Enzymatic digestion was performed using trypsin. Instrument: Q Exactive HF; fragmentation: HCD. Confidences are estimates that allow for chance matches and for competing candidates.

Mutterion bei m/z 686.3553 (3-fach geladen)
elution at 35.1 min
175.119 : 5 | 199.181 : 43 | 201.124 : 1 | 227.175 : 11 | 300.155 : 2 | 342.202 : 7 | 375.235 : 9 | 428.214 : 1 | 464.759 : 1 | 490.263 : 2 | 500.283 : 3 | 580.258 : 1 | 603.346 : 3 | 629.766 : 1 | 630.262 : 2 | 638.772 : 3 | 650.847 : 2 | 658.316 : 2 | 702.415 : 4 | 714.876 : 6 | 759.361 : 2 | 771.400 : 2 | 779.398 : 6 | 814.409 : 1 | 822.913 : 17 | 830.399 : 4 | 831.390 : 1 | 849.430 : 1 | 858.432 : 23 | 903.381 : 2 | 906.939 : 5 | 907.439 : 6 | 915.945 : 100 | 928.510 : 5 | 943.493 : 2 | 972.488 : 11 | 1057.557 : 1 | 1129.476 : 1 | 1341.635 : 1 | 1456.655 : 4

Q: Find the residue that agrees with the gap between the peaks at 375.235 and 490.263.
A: For a gap of 115.028, the match is aspartate (D), with residue mass 115.027.

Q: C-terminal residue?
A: Arginine, written R.

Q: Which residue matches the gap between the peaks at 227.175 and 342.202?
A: The residue matching the gap of 115.027 is aspartate (D), residue mass 115.027.

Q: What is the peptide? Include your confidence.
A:
- LIDASEQSREPEVIDTVR 99%

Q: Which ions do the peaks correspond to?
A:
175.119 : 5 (y1) | 199.181 : 43 (a2) | 201.124 : 1 (TV internal) | 227.175 : 11 (b2) | 300.155 : 2 (IDA internal) | 342.202 : 7 (b3) | 375.235 : 9 (y3) | 428.214 : 1 (unknown) | 464.759 : 1 (y8(2+)) | 490.263 : 2 (y4) | 500.283 : 3 (unknown) | 580.258 : 1 (unknown) | 603.346 : 3 (y5) | 629.766 : 1 (unknown) | 630.262 : 2 (unknown) | 638.772 : 3 (unknown) | 650.847 : 2 (y11(2+)) | 658.316 : 2 (unknown) | 702.415 : 4 (y6) | 714.876 : 6 (y12(2+)) | 759.361 : 2 (unknown) | 771.400 : 2 (unknown) | 779.398 : 6 (y13(2+)) | 814.409 : 1 (unknown) | 822.913 : 17 (y14(2+)) | 830.399 : 4 (unknown) | 831.390 : 1 (unknown) | 849.430 : 1 (y15-18(2+)) | 858.432 : 23 (y15(2+)) | 903.381 : 2 (unknown) | 906.939 : 5 (y16-18(2+)) | 907.439 : 6 (y16-17(2+)) | 915.945 : 100 (y16(2+)) | 928.510 : 5 (y8) | 943.493 : 2 (unknown) | 972.488 : 11 (y17(2+)) | 1057.557 : 1 (y9) | 1129.476 : 1 (unknown) | 1341.635 : 1 (unknown) | 1456.655 : 4 (unknown)